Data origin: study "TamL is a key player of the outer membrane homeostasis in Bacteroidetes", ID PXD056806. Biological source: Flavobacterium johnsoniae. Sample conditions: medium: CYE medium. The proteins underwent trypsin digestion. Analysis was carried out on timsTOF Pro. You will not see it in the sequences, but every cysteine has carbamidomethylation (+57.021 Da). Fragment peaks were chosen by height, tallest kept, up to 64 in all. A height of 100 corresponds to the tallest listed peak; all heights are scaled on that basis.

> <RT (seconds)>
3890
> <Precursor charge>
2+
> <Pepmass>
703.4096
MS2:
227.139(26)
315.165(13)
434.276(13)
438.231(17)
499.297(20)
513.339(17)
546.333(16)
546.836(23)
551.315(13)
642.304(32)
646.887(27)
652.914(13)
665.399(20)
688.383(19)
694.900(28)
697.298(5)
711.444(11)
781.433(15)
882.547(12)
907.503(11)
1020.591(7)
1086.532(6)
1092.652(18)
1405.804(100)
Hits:
- NSLAIDKIIAGYK (good)
Mods: none
Backbone bonds with an ion: 5 of 12
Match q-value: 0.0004
Protein match: TonB-dependent transporter Oar-like beta-barrel domain-containing protein (Fjoh_3920, A5FCY5)
Residues: 725-737
Organism: Flavobacterium johnsoniae
Neutral mass: 1404.805 Da
Order not fixed by the main ion series: N1-L3, D6-I8, A10-K13
Peak identities:
438.231	y4
551.315	y5
907.503	y8
1020.591	y9
546.333	y10²⁺
315.165	b3
499.297	b5
694.900	p-NH3²⁺
1405.804	p